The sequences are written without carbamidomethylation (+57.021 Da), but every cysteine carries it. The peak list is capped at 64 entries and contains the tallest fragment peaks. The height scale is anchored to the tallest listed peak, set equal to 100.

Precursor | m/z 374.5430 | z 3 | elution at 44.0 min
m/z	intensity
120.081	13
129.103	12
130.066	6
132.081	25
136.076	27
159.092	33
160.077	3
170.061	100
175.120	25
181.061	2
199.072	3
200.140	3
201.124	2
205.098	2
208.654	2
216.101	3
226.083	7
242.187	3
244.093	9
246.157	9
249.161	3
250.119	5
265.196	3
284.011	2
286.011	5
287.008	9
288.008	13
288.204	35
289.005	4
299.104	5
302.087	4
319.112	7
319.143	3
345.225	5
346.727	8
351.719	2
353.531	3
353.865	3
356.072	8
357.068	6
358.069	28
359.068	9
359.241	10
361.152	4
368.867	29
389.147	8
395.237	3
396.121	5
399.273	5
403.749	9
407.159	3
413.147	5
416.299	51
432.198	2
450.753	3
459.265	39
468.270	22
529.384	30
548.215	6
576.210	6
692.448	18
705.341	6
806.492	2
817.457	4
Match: WENYLKLR (99%)
Elemental formula: C53H80N14O13
Theoretical neutral mass: 1120.6029 Da
Error: +3.8 ppm
Backbone bonds with an ion: 7 of 7
Protein match: ADP-ribosylhydrolase ARH1 (ADPRH, P54922)
Location: 227-234
Species: Homo sapiens
Observed mass: 1120.607 Da
Stretches of unproven order: none
Peaks accounted for:
120.081	13	unknown
129.103	12	unknown
130.066	6	unknown
132.081	25	unknown
136.076	27	Imm-Y
159.092	33	Imm-W
160.077	3	unknown
170.061	100	unknown
175.120	25	y1+
181.061	2	unknown
199.072	3	unknown
200.140	3	y3-NH3++
201.124	2	unknown
205.098	2	unknown
208.654	2	y3++
216.101	3	unknown
226.083	7	EN-H2O internal
242.187	3	LK internal
244.093	9	EN internal
246.157	9	unknown
249.161	3	unknown
250.119	5	unknown
265.196	3	y4++
284.011	2	unknown
286.011	5	unknown
287.008	9	unknown
288.008	13	unknown
288.204	35	y2+
289.005	4	unknown
299.104	5	unknown
302.087	4	unknown
319.112	7	unknown
319.143	3	unknown
345.225	5	unknown
346.727	8	y5++
351.719	2	unknown
353.531	3	unknown
353.865	3	unknown
356.072	8	unknown
357.068	6	unknown
358.069	28	unknown
359.068	9	unknown
359.241	10	unknown
361.152	4	unknown
368.867	29	precursor-NH3+++
389.147	8	ENY-H2O internal
395.237	3	y6-NH3++
396.121	5	unknown
399.273	5	y3-NH3+
403.749	9	y6++
407.159	3	ENY internal
413.147	5	b3-NH3+
416.299	51	y3+
432.198	2	unknown
450.753	3	unknown
459.265	39	y7-H2O++
468.270	22	y7++
529.384	30	y4+
548.215	6	unknown
576.210	6	b4-NH3+
692.448	18	y5+
705.341	6	unknown
806.492	2	y6+
817.457	4	unknown

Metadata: The sample was taken from Homo sapiens. Digested with trypsin. MS/MS fragmentation: HCD.